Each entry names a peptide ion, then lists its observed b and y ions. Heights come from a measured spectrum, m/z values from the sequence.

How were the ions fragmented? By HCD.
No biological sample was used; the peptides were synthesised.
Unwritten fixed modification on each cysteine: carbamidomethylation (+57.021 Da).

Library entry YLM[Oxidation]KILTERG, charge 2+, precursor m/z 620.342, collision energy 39
232.140(16.00) y2
277.155(31.01) b2
361.183(9.00) y3
408.751(9.00) y7²⁺
424.190(9.00) b3
462.231(33.01) y4
482.268(15.00) y8²⁺
538.810(3.00) y9²⁺
575.315(100.00) y5
688.399(98.00) y6
816.494(66.99) y7
963.529(11.00) y8

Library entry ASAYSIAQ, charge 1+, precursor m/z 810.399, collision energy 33
147.076(46.00) y1
159.076(10.00) b2
218.114(100.00) y2
230.114(26.00) b3
331.198(12.00) y3
393.177(18.01) b4
480.209(29.00) b5
593.293(11.00) b6
664.330(8.00) b7

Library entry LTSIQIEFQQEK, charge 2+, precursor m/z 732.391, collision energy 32
147.113(15.52) y1
215.139(56.88) b2
276.155(10.35) y2
302.171(24.13) b3
404.214(37.94) y3
415.255(8.62) b4
532.273(34.47) y4
543.314(13.79) b5
656.398(1.72) b6
679.341(74.12) y5
808.384(100.00) y6
921.468(94.82) y7
1049.526(65.53) y8
1162.610(15.52) y9
1249.642(37.94) y10
1350.690(6.90) y11

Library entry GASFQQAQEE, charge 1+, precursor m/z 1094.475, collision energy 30
216.098(50.98) b3
363.166(77.98) b4
491.225(100.00) b5
604.257(36.01) y5
619.283(62.99) b6
690.321(74.02) b7

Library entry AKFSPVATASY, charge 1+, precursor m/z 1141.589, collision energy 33
200.139(18.99) b2
269.113(16.00) y2
340.150(9.00) y3
347.208(18.99) b3
434.240(50.00) b4
441.198(10.00) y4
512.235(13.00) y5
531.293(16.00) b5
630.361(72.02) b6
701.398(68.99) b7
708.356(100.00) y7
795.388(15.00) y8
802.446(50.00) b8
873.483(54.00) b9
960.515(34.01) b10

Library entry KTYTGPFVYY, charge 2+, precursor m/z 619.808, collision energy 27
182.081(36.01) y1
324.671(2.00) b6²⁺
345.145(60.01) y2
393.213(2.00) b3
398.205(4.00) b7²⁺
444.213(1.00) y3
447.740(4.00) b8²⁺
494.261(3.00) b4
529.271(1.00) b9²⁺
551.282(3.00) b5
648.335(1.00) b6
795.404(31.01) b7
894.472(100.00) b8
1057.535(29.00) b9

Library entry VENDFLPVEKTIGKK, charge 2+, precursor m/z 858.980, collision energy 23
147.113(5.00) y1
229.118(7.00) b2
332.229(7.00) y3
458.188(14.00) b4
546.361(7.00) y5
605.257(13.00) b5
674.456(9.00) y6
718.341(27.00) b6
744.925(35.01) y13²⁺
785.927(14.00) b14²⁺
809.446(11.00) y14²⁺
999.620(100.00) y9
1112.704(16.00) y10
1259.772(11.00) y11

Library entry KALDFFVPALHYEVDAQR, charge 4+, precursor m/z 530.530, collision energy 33
175.119(9.00) y1
303.178(2.00) y2
313.223(2.00) b3
374.215(15.00) y3
428.250(7.00) b4
433.554(21.00) y11³⁺
489.242(8.00) y4
509.241(24.00) y8²⁺
565.783(11.00) y9²⁺
575.319(27.00) b5
588.310(9.00) y5
601.302(9.00) y10²⁺
649.828(100.00) y11²⁺
699.362(6.00) y12²⁺
717.353(13.00) y6
722.387(46.00) b6
821.456(4.00) b7
880.416(21.00) y7
1017.475(7.00) y8
1130.559(2.00) y9